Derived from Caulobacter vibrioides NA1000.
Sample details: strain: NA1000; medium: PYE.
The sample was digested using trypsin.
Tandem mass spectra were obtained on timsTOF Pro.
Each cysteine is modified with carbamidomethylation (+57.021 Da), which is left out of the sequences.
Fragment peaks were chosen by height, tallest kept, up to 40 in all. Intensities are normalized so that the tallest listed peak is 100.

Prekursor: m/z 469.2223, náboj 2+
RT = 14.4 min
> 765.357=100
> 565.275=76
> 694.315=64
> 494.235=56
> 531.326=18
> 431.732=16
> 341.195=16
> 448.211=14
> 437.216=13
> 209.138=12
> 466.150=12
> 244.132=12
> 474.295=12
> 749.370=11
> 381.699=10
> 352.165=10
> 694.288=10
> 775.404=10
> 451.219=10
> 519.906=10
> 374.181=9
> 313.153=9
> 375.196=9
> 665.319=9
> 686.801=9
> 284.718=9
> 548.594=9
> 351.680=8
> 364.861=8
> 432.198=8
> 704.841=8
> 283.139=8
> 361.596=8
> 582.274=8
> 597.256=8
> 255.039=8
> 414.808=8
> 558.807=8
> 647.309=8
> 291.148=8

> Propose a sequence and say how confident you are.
{"TAAEAGFDR": 0.99}

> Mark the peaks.
244.132 b3, 283.139 y5²⁺, 374.181 y7-H2O²⁺, 437.216 y3, 494.235 y4, 565.275 y5, 694.315 y6, 765.357 y7

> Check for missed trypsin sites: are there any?
Missed sites: 0.

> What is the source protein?
N-methylhydantoinase HyuB (CCNA_02454, A0A0H3C9T9), residues 265 to 273.